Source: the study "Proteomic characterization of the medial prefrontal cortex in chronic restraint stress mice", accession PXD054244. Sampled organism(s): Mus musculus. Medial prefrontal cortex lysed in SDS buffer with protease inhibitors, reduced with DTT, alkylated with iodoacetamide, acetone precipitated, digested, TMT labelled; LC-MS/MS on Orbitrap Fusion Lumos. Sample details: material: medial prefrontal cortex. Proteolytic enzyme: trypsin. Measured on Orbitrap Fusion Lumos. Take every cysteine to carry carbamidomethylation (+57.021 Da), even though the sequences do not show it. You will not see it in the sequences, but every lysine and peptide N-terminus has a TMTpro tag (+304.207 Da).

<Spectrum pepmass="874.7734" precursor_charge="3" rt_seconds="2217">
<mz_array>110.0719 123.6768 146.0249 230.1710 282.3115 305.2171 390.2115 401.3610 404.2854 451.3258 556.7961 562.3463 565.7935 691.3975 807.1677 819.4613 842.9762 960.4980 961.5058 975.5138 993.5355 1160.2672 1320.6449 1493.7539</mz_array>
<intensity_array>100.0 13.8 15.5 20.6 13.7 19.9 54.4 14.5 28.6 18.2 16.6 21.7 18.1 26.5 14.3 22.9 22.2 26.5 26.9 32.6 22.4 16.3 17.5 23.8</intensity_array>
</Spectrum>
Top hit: VASEQSSHATCTVGVWIDAGSR
Probability correct: 90%
Chemical formula: C104[13C]7H177N31[15N]2O38S; Precursor error: +5.9 ppm; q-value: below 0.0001; Protein: Cytochrome b-c1 complex subunit 1, mitochondrial (Uqcrc1, Q9CZ13); Position in protein: 59-80; Taxon: Mus musculus; Measured neutral mass: 2621.298 Da; Residues whose order the peaks leave open: A2-E4, A9-T10, C11-V13, G14-D18, A19-R22
Peak identities:
immonium H	110.0719
tag ion	305.2171
y4	390.2115
b1	404.2854
b8-18^2	556.7961
b8^2	565.7935
b4	691.3975
b5	819.4613
y9	960.4980
y9+i	961.5058
b7-18	975.5138
b7	993.5355
y12	1320.6449